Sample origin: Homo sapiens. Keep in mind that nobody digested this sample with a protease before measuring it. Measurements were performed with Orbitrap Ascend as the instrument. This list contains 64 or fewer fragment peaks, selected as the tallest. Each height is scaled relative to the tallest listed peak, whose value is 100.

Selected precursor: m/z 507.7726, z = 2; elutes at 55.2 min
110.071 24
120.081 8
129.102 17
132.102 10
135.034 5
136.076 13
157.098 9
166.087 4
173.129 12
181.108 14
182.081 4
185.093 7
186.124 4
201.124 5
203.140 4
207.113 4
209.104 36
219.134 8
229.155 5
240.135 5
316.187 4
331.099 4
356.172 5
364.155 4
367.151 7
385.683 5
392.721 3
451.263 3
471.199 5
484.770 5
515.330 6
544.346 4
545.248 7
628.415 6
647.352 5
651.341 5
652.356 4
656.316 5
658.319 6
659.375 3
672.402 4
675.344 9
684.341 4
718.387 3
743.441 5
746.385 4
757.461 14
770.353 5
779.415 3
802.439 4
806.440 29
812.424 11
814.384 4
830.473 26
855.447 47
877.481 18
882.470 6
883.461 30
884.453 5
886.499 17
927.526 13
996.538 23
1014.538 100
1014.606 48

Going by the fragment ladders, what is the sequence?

Precursor (2+) at m/z 507.7726: neutral mass 1013.531 Da.

y ions: C-terminus first, starting mass water plus a proton (19.018):
y1 132.102: +113.084 = L/I
y? 544.346: +412.244 = an unresolved gap
y? 659.375: +115.029 = D
y? 806.440: +147.065 = F
y? 877.481: +71.041 = A
What is left from the last y ion to MH+: 137.06 = H

b-ion series, N-terminus onward, starting at 1.007 (a proton):
b2 209.104: +208.097 = maybe A + H; order not shown
b3 356.172: +147.068 = F
b4 471.199: +115.027 = D
b6 656.316: +185.117 = maybe G + K; order not shown
b? 770.353: +114.037 = tentatively N, or G + G
Taking water and the last b ion from MH+ leaves 226.17 = tentatively L/I + L/I

Joining the ladders at b 770.353 and y 132.102: 113.09 = L/I

Together the steps give HAFD{185.117}{114.037}LL, with each open stretch written as its mass. L = Leu or Ile.

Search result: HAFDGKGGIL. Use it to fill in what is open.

185.117 = GK (calculated 185.116)
114.037 = GG (calculated 114.043)
Whole peptide: calculated 1013.529 Da, measured 1013.531.

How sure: 99%
Interpreted peaks: 110.071 imm. H; 120.081 imm. F; 132.102 y1; 181.108 a2; 209.104 b2; 356.172 b3; 385.683 b8++; 471.199 b4; 544.346 y6; 656.316 b6; 659.375 y7; 770.353 b8; 806.440 y8; 877.481 y9; 1014.538 precursor